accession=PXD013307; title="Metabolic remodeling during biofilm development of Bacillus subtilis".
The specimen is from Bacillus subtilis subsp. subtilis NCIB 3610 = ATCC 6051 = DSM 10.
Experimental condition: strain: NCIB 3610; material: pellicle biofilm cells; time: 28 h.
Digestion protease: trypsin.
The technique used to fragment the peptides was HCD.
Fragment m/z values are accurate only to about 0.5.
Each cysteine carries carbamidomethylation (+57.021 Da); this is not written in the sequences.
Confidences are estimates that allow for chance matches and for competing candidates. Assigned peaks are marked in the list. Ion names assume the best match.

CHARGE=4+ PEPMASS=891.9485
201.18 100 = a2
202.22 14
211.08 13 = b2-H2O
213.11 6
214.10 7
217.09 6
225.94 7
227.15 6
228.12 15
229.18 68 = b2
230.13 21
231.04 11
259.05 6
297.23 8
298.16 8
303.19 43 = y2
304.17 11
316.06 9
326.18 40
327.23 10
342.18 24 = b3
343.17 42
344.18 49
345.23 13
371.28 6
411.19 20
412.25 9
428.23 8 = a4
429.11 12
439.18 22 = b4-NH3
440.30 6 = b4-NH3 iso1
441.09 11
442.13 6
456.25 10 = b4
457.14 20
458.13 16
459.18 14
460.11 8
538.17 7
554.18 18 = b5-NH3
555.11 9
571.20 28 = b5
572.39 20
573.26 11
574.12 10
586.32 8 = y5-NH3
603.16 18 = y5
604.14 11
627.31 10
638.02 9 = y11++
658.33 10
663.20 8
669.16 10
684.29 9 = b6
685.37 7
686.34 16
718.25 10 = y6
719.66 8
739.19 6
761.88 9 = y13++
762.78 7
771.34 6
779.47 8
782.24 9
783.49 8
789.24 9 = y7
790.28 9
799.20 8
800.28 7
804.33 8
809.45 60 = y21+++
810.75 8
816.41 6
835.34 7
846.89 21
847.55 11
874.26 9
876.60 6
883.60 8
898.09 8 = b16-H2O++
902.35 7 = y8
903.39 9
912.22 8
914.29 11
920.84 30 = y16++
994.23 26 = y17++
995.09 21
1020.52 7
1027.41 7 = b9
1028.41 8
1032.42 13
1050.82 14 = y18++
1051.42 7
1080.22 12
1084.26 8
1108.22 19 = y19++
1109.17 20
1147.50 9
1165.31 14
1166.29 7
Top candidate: DILNDIDDILPLDLFSTETFKDELADANDKR 0.99
Elemental formula: C156H246N38O57
Calculated mass: 3563.7519 Da
Precursor error: +3.6 ppm
Explained intensity: 41%
Backbone bonds with an ion: 18 of 30
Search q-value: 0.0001
From protein: Toxin YeeF (yeeF, O31506)
Protein positions: 124-154
Species: Bacillus subtilis
Measured neutral mass: 3563.765 Da